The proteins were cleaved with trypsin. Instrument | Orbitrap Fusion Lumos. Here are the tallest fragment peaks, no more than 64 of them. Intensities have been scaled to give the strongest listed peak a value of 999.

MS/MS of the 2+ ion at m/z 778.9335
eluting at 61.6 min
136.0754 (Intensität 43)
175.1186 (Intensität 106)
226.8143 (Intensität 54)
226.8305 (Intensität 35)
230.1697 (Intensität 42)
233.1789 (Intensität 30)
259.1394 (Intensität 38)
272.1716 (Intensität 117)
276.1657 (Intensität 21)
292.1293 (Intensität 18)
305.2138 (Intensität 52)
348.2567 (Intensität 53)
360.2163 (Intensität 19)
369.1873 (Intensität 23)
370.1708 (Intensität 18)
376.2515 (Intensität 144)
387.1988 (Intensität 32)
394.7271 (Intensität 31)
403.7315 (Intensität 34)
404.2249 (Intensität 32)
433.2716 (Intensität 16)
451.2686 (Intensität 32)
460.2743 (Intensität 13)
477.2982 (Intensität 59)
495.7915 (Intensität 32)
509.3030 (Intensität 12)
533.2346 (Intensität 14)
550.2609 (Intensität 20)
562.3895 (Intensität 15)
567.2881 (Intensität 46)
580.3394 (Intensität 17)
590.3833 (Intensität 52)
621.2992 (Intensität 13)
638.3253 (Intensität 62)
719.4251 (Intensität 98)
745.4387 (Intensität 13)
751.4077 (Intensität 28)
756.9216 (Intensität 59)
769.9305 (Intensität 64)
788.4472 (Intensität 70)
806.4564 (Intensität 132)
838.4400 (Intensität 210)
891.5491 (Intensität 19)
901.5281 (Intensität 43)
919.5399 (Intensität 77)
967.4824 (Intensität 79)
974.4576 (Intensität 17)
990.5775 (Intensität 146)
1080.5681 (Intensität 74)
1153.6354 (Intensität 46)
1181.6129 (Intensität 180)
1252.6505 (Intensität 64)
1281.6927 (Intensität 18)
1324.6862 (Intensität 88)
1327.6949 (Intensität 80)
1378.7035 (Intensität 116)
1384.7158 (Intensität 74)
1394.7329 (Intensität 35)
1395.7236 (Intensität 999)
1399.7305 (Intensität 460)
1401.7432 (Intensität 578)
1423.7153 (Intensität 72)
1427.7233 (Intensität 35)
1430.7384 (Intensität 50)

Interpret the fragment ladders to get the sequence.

In neutral form, the 2+ precursor at m/z 778.9335 has a mass of 1555.852 Da.

The y-ion series, read from the C-terminus, with a start of 19.018 (water plus a proton):
y1 175.1186: +156.1008 = R
y2 276.1657: +101.0471 = T
y3 404.2249: +128.0592 = Q
y4 567.2881: +163.0632 = Y
y5 638.3253: +71.0372 = A
y6 751.4077: +113.0824 = L/I
y7 838.4400: +87.0323 = S
y8 967.4824: +129.0424 = E
y9 1080.5681: +113.0857 = L/I
y10 1181.6129: +101.0448 = T
Step from the final y ion to the whole peptide (MH+): 375.25 = A with the terminal +304.21

b ions, from the N-terminus, starting at a proton (1.007):
b1 376.2515: +375.2442 = A with the terminal +304.21
b2 477.2982: +101.0467 = T
b3 590.3833: +113.0851 = L/I
b4 719.4251: +129.0418 = E
b5 806.4564: +87.0313 = S
b6 919.5399: +113.0835 = L/I
b7 990.5775: +71.0376 = A
b8 1153.6354: +163.0579 = Y
b9 1281.6927: +128.0573 = Q
Last b ion to whole peptide (MH+, less water): 257.16 = maybe R + T; order not shown

The matched peptide reads (tmtpro)-ATLESIAYQTR and has a calculated mass of 1555.853 Da. The ladders do not distinguish L from I.

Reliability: 99%
Identified fragments: y1 (175.1186), y2 (276.1657), y3 (404.2249), y4 (567.2881), y5 (638.3253), y6 (751.4077), y7 (838.4400), y8 (967.4824), y9 (1080.5681), y10 (1181.6129), b1 (376.2515), b2 (477.2982), b3 (590.3833), b4 (719.4251), b5 (806.4564), b6 (919.5399), b7 (990.5775), b8 (1153.6354), b9 (1281.6927), y2-NH3 (259.1394), y3-NH3 (387.1988), y4-NH3 (550.2609), y5-NH3 (621.2992), b5-H2O (788.4472), b6-H2O (901.5281), a1 (348.2567), a3 (562.3895), a6 (891.5491), prec-H2O^2+ (769.9305), Imm-Y (136.0754), whole tag (305.2138)